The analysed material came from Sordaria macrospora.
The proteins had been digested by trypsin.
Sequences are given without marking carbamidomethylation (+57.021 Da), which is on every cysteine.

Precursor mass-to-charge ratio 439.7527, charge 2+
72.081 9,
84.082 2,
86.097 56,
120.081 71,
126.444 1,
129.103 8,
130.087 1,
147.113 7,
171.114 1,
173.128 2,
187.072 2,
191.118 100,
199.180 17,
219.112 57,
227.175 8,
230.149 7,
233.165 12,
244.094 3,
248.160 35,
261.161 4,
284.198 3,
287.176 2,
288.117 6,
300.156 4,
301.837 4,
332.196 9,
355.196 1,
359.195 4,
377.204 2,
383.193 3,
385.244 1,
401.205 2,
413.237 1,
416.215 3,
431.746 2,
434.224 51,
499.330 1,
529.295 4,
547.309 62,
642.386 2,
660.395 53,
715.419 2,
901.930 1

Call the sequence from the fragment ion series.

The neutral mass calculated from the precursor m/z 439.7527 and charge 2+ is 877.491 Da.

With water plus a proton (19.018) as the starting point, the y ladder from the C-terminus reads:
y1 147.113: +128.095 = K
y2 248.160: +101.047 = T
y3 377.204: +129.044 = E
y4 434.224: +57.020 = G
y5 547.309: +113.085 = L/I
y6 660.395: +113.086 = L/I
MH+ exceeds the last y ion by 218.10, corresponding to a gap consistent with A + F

From the N-terminus, the b series, with one proton (1.007) as its origin:
b2 219.112: +218.105 = a gap consistent with A + F
b3 332.196: +113.084 = L/I

Putting the steps together: [218.105 Da]LLGETK. This is not a full sequence. Mass does not tell L from I, so L stands for either.

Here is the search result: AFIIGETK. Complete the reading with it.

The gap of 218.105 is AF, calculated 218.106.
Total: 877.491 Da calculated, 877.491 Da from the precursor.

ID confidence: 99%
Peak annotations: a2 (191.118) | Imm-F (120.081) | y5 (547.309) | b2 (219.112) | Imm-L/I (86.097) | y6 (660.395) | y4 (434.224) | y2 (248.160) | int(II-CO) (199.180) | int(FI-CO) (233.165) | b3 (332.196) | int(II) (227.175) | y1-H2O (129.103) | y2-H2O (230.149) | y1 (147.113) | int(GET) (288.117) | y5-H2O (529.295) | int(FI) (261.161) | int(IGE) (300.156) | y3-H2O (359.195) | y4-H2O (416.215) | int(IIG) (284.198) | int(GE) (187.072) | Imm-K-NH3 (84.082) | int(IGET) (401.205) | y3 (377.204) | y6-H2O (642.386) | int(IIGE) (413.237) | int(IG) (171.114) | y1-NH3 (130.087)